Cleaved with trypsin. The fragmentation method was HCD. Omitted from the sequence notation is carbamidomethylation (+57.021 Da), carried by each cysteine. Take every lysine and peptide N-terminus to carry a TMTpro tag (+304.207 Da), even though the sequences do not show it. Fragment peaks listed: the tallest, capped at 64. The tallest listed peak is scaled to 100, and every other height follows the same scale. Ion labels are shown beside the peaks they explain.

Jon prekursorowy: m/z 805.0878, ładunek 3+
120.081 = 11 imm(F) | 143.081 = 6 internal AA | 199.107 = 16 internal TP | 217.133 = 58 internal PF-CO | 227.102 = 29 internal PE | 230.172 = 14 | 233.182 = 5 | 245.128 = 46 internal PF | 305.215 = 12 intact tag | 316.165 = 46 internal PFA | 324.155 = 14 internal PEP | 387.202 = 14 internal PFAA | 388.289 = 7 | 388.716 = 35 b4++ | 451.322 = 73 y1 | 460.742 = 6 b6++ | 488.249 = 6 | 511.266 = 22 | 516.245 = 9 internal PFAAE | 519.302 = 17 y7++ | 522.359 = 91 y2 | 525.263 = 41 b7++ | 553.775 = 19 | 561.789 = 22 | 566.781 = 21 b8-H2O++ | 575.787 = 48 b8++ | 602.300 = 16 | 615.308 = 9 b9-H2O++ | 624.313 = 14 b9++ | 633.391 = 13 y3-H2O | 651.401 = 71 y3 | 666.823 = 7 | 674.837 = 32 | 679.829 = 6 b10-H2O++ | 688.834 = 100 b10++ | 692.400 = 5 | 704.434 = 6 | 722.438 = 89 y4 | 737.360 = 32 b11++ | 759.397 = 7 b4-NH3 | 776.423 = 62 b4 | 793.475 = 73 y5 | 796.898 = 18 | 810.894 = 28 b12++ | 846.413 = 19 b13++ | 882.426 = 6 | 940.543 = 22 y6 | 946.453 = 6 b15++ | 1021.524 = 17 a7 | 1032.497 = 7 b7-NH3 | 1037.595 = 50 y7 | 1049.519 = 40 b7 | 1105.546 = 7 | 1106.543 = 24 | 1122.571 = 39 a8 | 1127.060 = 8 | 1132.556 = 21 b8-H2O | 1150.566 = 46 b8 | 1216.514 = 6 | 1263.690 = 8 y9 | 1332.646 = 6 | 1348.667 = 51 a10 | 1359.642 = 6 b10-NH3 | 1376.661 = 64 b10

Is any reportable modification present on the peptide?
None to report.

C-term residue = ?
Lysine, K.

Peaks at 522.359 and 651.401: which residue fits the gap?
The gap equals 129.042 and corresponds to glutamate (E), which has a residue mass of 129.043.

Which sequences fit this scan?
1. READGSETPEPFAAEAK	0.99

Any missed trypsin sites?
1 found, after R1.

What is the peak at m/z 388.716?
Peak m/z 388.716 -> b4++: the first 4 residues (READ), charge 2+.